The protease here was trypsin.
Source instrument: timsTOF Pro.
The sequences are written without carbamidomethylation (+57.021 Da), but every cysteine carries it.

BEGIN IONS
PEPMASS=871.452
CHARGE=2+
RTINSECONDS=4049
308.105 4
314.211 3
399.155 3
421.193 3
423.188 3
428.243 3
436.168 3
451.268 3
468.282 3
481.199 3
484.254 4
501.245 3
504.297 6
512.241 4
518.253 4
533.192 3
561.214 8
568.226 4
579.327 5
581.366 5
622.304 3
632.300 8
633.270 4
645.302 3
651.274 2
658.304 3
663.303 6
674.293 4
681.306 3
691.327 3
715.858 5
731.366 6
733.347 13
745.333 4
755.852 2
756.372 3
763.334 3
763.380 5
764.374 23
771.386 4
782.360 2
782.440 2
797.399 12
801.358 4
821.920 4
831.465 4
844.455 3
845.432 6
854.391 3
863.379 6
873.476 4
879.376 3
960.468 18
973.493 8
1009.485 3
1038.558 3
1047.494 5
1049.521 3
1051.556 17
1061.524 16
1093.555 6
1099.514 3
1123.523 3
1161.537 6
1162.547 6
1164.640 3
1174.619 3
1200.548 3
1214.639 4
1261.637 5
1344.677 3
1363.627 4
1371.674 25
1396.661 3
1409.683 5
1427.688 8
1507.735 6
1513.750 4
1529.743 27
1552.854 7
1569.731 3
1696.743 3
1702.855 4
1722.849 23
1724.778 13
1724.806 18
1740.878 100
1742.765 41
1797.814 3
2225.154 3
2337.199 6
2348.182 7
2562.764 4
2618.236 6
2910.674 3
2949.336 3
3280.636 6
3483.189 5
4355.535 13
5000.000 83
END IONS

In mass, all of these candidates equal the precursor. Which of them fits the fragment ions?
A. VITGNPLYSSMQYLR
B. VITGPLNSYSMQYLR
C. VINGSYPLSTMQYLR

B
Counting the matched b and y ions gives 8 for A, 13 for B and 6 for C.

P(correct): 0.99
Annotation: 314.211 (b3); 451.268 (y3); 468.282 (b5); 579.327 (y4); 581.366 (b6); 756.372 (y13-H2O++); 782.440 (b8); 797.399 (y6); 821.920 (y14++); 960.468 (y7); 1047.494 (y8); 1161.537 (y9); 1162.547 (y9 M+1); 1371.674 (y11); 1529.743 (y13)